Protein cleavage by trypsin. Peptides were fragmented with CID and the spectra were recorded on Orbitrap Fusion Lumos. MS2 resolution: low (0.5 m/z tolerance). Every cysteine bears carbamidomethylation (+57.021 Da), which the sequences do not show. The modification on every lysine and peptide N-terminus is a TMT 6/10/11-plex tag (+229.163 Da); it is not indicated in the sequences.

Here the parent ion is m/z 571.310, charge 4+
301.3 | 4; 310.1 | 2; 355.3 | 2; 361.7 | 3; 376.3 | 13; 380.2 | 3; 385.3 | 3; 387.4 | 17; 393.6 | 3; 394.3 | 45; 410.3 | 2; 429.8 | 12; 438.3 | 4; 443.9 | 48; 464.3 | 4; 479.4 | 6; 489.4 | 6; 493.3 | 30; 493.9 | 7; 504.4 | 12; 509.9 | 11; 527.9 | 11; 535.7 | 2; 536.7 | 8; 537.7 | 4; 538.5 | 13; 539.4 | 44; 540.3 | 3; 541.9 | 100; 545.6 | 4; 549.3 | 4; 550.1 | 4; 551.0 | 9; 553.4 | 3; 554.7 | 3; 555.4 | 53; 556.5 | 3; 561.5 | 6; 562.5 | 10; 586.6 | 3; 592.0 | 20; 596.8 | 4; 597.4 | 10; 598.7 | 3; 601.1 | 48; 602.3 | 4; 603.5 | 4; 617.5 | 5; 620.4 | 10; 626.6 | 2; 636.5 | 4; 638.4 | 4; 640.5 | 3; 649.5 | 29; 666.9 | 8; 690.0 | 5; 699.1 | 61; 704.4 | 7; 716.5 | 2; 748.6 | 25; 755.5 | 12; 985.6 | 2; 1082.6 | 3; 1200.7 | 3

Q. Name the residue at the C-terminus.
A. K = lysine.

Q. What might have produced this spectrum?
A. YAHWVVSQPPDM[+15.9949]HLK
Est. probability: 99%
Other possibilities: nothing close

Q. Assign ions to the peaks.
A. 541.9 -> y_7^2, 699.1 -> y_10^2, 443.9 -> b_5^2, 601.1 -> b_8^2 or b_3, 394.3 -> b_4^2, 493.3 -> b_6^2 or y_6^2, 649.5 -> y_9^2 or b_9^2, 748.6 -> y_11^2, 592.0 -> b_8-18^2, 387.4 -> y_4^2, 376.3 -> y_1, 755.5 -> b_11^2 or y_4-18, 527.9 -> b_7-18^2, 536.7 -> b_7^2, 489.4 -> y_2, 301.3 -> b_3^2, 464.3 -> b_2, 1082.6 -> y_7, 1200.7 -> b_8, 626.6 -> y_3

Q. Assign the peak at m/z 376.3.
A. The ion observed at m/z 376.3 is y_1. It represents the last residue (K), charge 1+.